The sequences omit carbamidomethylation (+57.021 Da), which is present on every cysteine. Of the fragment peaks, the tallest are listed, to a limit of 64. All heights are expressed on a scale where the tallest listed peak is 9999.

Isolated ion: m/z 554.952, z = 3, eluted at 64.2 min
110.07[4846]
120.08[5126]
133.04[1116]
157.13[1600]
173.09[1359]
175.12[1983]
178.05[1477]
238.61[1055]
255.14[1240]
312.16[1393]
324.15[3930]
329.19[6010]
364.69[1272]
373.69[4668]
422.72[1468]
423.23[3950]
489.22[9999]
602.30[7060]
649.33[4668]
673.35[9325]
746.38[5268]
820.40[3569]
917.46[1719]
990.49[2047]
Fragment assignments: 175.12 (y1+), 329.19 (y3+), 489.22 (y4+), 602.30 (y5+), 673.35 (y6+), 820.40 (y7+), 917.46 (y8+), 173.09 (b2+), 423.23 (b4+), 649.33 (b6+), 746.38 (b7+), 373.69 (b7++), 990.49 (b9+), 255.14 (y2-NH3+), 312.16 (y3-NH3+), 364.69 (b7-H2O++), 324.15 (internal-PEP), 110.07 (H immonium), 120.08 (F immonium), 133.04 (C(cam) immonium)
Proposed peptides:
  ATLHPEPPFALCGPR, almost certain, 99%
Modifications: only the fixed ones
Calculated monoisotopic mass: 1661.8348 Da
Intensity explained: 93%
Cleavages seen: 10 of 14
Residues whose order the peaks leave open: A1-T2, L3-H4, P5-E6, G13-P14

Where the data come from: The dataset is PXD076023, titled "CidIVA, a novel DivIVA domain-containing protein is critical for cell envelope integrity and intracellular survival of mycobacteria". FLAG immunoprecipitation from cell lysates; reduction with TCEP, alkylation with iodoacetamide, trypsin digestion 16 h at 37 °C, C18 cleanup; LC-MS/MS on Orbitrap, Proteome Discoverer results. Conditions of this sample: organism: Mycobacterium smegmatis; material: cell lysate immunoprecipitate; treatment: anti-FLAG pull-down; time: 12 h growth. enzyme=trypsin. The fragmentation method was HCD, and the measurements were made on orbitrap.